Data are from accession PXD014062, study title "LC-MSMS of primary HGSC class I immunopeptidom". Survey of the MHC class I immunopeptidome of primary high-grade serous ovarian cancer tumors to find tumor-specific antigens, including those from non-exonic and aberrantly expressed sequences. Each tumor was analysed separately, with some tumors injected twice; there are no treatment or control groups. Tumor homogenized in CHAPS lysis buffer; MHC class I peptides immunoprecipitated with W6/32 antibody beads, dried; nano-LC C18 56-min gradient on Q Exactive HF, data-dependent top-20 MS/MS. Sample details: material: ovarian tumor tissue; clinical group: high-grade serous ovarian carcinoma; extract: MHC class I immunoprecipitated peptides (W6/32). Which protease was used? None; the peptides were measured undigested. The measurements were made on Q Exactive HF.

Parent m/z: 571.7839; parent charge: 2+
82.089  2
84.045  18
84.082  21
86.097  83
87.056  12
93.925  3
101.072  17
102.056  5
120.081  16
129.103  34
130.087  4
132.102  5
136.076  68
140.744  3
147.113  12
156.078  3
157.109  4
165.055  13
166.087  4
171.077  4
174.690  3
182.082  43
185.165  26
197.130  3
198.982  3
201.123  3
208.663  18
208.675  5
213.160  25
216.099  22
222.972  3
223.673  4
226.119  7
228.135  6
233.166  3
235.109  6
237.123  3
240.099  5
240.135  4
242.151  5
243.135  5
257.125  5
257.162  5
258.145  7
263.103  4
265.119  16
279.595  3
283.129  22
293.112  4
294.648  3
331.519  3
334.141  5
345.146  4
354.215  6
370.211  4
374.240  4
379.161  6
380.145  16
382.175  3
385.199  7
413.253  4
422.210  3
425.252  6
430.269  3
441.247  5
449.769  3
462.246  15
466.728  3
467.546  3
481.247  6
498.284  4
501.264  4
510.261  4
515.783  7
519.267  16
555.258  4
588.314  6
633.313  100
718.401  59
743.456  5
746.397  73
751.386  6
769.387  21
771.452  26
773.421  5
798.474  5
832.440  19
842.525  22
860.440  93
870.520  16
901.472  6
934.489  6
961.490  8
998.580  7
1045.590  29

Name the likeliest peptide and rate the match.
RSFAGNLNTY
Probability correct: 0.99

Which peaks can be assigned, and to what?
633.313 b6, 860.440 b8, 86.097 imm(L/I), 746.397 b7, 136.076 imm(Y), 718.401 a7, 182.082 y1, 283.129 y2, 216.099 int. NT, 832.440 a8, 120.081 imm(F), 265.119 y2-H2O, 519.267 b5, 380.145 y3-NH3, 462.246 b4, 87.056 imm(N), 961.490 b9, 379.161 y3-H2O, 235.109 int. SF, 481.247 b9++, 228.135 int. NL, 501.264 b5-H2O, 510.261 y4, 422.210 b8-NH3++

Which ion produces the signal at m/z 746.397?
Assignment for m/z 746.397: b7, i.e. the first 7 residues (RSFAGNL), charge 1+.

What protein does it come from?
ATP-dependent 6-phosphofructokinase, platelet type (PFKP, Q01813), residues 385 to 394.

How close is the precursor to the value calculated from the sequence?
The m/z calculates to 571.7831, so the error is +1.4 ppm.

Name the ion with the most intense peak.
At m/z 633.313: b6, corresponding to the first 6 residues (RSFAGN), charge 1+.